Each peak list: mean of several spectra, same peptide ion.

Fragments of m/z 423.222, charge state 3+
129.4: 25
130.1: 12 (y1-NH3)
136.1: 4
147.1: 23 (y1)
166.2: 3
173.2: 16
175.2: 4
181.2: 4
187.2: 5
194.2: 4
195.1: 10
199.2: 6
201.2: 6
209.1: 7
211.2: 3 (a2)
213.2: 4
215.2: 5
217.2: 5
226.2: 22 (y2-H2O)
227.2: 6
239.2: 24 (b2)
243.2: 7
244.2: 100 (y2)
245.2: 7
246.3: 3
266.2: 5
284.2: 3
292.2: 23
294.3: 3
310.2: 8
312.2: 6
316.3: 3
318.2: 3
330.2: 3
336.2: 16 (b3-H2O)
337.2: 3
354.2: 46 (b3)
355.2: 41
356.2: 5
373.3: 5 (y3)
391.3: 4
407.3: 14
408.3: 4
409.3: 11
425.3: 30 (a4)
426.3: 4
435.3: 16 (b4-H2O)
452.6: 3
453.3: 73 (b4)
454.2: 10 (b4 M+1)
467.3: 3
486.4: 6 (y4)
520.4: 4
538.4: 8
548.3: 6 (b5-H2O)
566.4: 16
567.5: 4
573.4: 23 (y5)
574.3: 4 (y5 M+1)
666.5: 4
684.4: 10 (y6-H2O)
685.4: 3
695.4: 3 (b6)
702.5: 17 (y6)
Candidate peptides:
  HTDVLESLEPK, probability 99%
PTMs: none; Molecular formula: C55H90N14O20; Monoisotopic mass: 1266.6456 Da; Order not shown by the fragments: H1-T2

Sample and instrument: Species sampled: Zea mays. Peptide fragmentation: HCD. Fragments were measured at unit resolution, so match them within 0.5 m/z.